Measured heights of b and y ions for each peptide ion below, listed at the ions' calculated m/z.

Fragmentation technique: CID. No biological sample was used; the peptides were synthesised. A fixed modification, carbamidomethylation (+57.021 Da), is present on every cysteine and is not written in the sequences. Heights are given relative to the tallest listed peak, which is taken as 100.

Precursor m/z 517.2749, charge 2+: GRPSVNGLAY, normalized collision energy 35
182.081	17	y1
214.130	3	b2
249.145	1	b5^2
253.118	19	y2
306.167	1	b6^2
311.183	1	b3
334.677	1	b7^2
366.202	1	y3
391.219	12	b8^2
398.215	1	b4
423.224	1	y4
426.738	100	b9^2
488.764	1	y9^2
497.283	5	b5
537.267	1	y5
611.326	3	b6
636.335	1	y6
668.347	2	b7
723.367	1	y7
781.432	37	b8
820.420	9	y8
852.469	30	b9

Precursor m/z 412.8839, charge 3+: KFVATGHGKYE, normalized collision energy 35
148.060	5	y1
220.113	1	y3^2
223.642	1	b4^2
248.624	1	y4^2
274.166	1	b5^2
276.171	2	b2
302.676	1	b6^2
311.124	8	y2
317.153	17	y5^2
345.664	6	y6^2
371.206	7	b7^2
375.239	2	b3
396.188	7	y7^2
431.706	16	y8^2
439.219	1	y3
446.276	1	b4
463.764	4	b9^2
481.241	69	y9^2
496.240	21	y4
547.324	1	b5
554.775	100	y10^2
604.345	3	b6
633.299	3	y5
690.321	4	y6
741.404	1	b7
791.368	3	y7
798.426	4	b8
862.405	7	y8
926.521	1	b9
961.474	1	y9

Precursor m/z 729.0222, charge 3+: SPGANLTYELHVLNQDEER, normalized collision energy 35
242.114	7	b3
304.162	11	y2
313.151	9	b4
395.670	1	y6^2
427.194	7	b5
433.204	10	y3
452.212	1	y7^2
501.746	2	y8^2
540.278	9	b6
548.231	6	y4
570.276	22	y9^2
592.291	58	b11^2
626.818	47	y10^2
641.825	27	b12^2
676.290	10	y5
691.339	7	y11^2
698.367	12	b13^2
755.388	3	b14^2
772.871	32	y12^2
790.333	36	y6
804.389	2	b8
819.418	3	b15^2
823.394	91	y13^2
876.931	13	b16^2
879.936	45	y14^2
903.417	61	y7
933.431	17	b9
936.958	89	y15^2
941.453	9	b17^2
972.477	28	y16^2
1000.987	100	y17^2
1002.485	73	y8
1005.974	2	b18^2
1046.515	11	b10
1049.514	2	y18^2
1139.544	9	y9
1183.574	2	b11
1252.628	2	y10
1282.643	1	b12
1381.671	1	y11
1395.727	1	b13
1509.770	1	b14
1544.734	1	y12

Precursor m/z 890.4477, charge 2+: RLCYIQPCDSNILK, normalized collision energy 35
260.197	2	y2
270.192	1	b2
373.281	7	y3
425.210	1	y7^2
430.223	2	b3
466.245	1	b7^2
487.324	1	y4
537.766	1	y9^2
546.260	2	b8^2
574.356	32	y5
593.286	3	b4
594.308	1	y10^2
603.773	1	b9^2
647.289	3	b10^2
675.840	1	y11^2
689.383	3	y6
704.311	7	b11^2
706.370	19	b5
760.853	18	b12^2
812.397	1	y13^2
817.395	8	b13^2
834.429	100	b6
849.413	2	y7
931.482	2	b7
946.466	37	y8
1074.525	3	y9
1091.512	4	b8
1187.609	2	y10
1206.539	44	b9
1293.571	4	b10
1350.672	1	y11
1407.614	11	b11
1510.703	1	y12
1520.698	16	b12
1623.787	1	y13
1633.782	12	b13

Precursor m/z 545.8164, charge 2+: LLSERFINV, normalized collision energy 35
227.175	27	b2
232.129	38	y2
300.179	1	b5^2
314.207	4	b3
324.695	1	y5^2
345.213	7	y3
389.216	2	y6^2
430.255	23	b7^2
432.732	10	y7^2
443.250	7	b4
487.277	71	b8^2
489.274	6	y8^2
492.282	11	y4
599.351	8	b5
648.383	6	y5
746.420	11	b6
777.425	6	y6
859.504	92	b7
864.457	100	y7
973.547	7	b8
977.541	3	y8

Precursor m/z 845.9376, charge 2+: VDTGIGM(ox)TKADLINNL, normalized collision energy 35
246.145	2	y2
316.150	1	b3
360.188	22	y3
373.172	2	b4
460.231	1	b9^2
473.272	9	y4
486.256	13	b5
501.285	1	y9^2
543.277	3	b6
553.263	1	b11^2
586.356	14	y5
603.313	1	y11^2
609.805	6	b12^2
659.855	2	y12^2
666.347	17	b13^2
688.366	2	y13^2
690.313	8	b7
701.383	6	y6
723.369	26	b14^2
738.890	23	y14^2
772.420	27	y7
780.390	100	b15^2
791.360	7	b8
796.403	6	y15^2
900.515	8	y8
919.455	9	b9
990.492	13	b10
1001.563	12	y9
1105.519	22	b11
1148.598	6	y10
1205.620	40	y11
1218.604	40	b12
1318.703	3	y12
1331.688	97	b13
1375.725	2	y13
1445.730	14	b14
1476.773	1	y14
1559.773	1	b15
1591.800	1	y15

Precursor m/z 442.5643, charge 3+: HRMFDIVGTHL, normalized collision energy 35
132.102	3	y1
147.587	1	b2^2
213.108	3	b3^2
214.119	2	y4^2
263.653	9	y5^2
269.161	8	y2
286.642	6	b4^2
294.167	5	b2
320.195	4	y6^2
344.155	100	b5^2
370.208	4	y3
377.708	13	y7^2
400.697	57	b6^2
425.208	41	b3
427.230	58	y4
450.231	8	b7^2
451.243	6	y8^2
478.742	8	b8^2
516.763	1	y9^2
526.298	29	y5
529.266	14	b9^2
572.276	2	b4
594.813	2	y10^2
597.795	27	b10^2
639.382	16	y6
687.303	9	b5
754.409	4	y7
800.387	14	b6
899.456	1	b7
956.477	1	b8
1057.525	1	b9

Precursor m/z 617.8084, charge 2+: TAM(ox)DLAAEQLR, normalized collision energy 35
173.092	1	b2
175.119	2	y1
288.203	11	y2
308.674	1	y5^2
320.127	4	b3
344.193	1	y6^2
416.262	37	y3
435.154	12	b4
458.248	2	y8^2
531.766	93	y9^2
545.304	44	y4
548.238	39	b5
567.285	7	y10^2
687.378	100	y6
690.313	20	b7
800.462	15	y7
819.355	13	b8
915.489	30	y8
947.414	8	b9
1060.498	14	b10
1062.525	10	y9
1133.562	1	y10

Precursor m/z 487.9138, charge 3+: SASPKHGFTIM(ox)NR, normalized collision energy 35
159.076	8	b2
175.119	1	y1
236.132	1	b5^2
246.108	5	b3
275.144	3	y4^2
289.162	3	y2
304.661	1	b6^2
325.668	6	y5^2
333.172	1	b7^2
343.161	1	b4
399.202	2	y6^2
406.706	11	b8^2
427.713	3	y7^2
436.197	16	y3
457.230	4	b9^2
471.256	1	b5
496.243	5	y8^2
513.772	2	b10^2
549.281	10	y4
560.290	8	y9^2
587.290	3	b11^2
608.816	69	y10^2
644.311	2	b12^2
650.329	23	y5
652.332	100	y11^2
665.337	2	b7
687.851	3	y12^2
797.397	2	y6
812.405	2	b8
854.419	3	y7
913.453	1	b9
991.478	2	y8
1119.573	1	y9

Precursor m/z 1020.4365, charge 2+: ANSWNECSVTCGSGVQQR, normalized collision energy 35
303.178	3	y2
431.236	18	y3
459.199	1	b4
530.305	5	y4
573.242	2	b5
587.326	24	y5
674.358	9	y6
702.284	5	b6
731.379	40	y7
734.319	1	y13^2
791.341	3	y14^2
862.315	7	b7
884.380	12	y15^2
891.410	41	y8
927.897	19	y16^2
949.347	3	b8
984.918	4	y17^2
992.458	100	y9
1048.415	10	b9
1091.526	16	y10
1149.463	7	b10
1178.558	29	y11
1309.494	9	b11
1338.589	29	y12
1366.515	3	b12
1453.547	8	b13
1467.631	15	y13
1510.569	4	b14
1581.674	17	y14
1609.637	14	b15
1737.696	6	b16
1767.754	1	y15
1854.786	1	y16
1865.754	4	b17

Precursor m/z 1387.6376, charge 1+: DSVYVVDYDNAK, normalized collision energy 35
447.220	14	y4
465.198	4	b4
564.266	11	b5
610.283	72	y5
663.335	13	b6
725.310	58	y6
778.362	5	b7
824.378	40	y7
923.447	32	y8
941.425	11	b8
1056.452	5	b9
1086.510	43	y9
1170.495	5	b10
1185.579	11	y10
1241.532	47	b11
1272.611	100	y11

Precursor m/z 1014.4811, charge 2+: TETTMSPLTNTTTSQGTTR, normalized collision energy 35
332.145	1	b3
377.214	1	y3
433.193	1	b4
434.236	7	y4
562.294	4	y5
564.233	3	b5
640.826	1	y12^2
649.326	17	y6
651.265	6	b6
689.352	6	y13^2
732.868	6	y14^2
748.318	1	b7
750.374	12	y7
798.388	2	y15^2
848.912	7	y16^2
851.422	15	y8
861.402	4	b8
899.436	16	y17^2
952.469	12	y9
962.450	4	b9
963.957	1	y18^2
1066.512	21	y10
1076.493	3	b10
1167.560	22	y11
1177.541	5	b11
1278.588	2	b12
1280.644	3	y12
1377.697	100	y13
1379.636	5	b13
1464.729	60	y14
1466.668	2	b14
1594.726	7	b15
1595.769	6	y15
1651.748	1	b16
1696.817	1	y16
1752.796	1	b17
1797.865	1	y17
1853.843	1	b18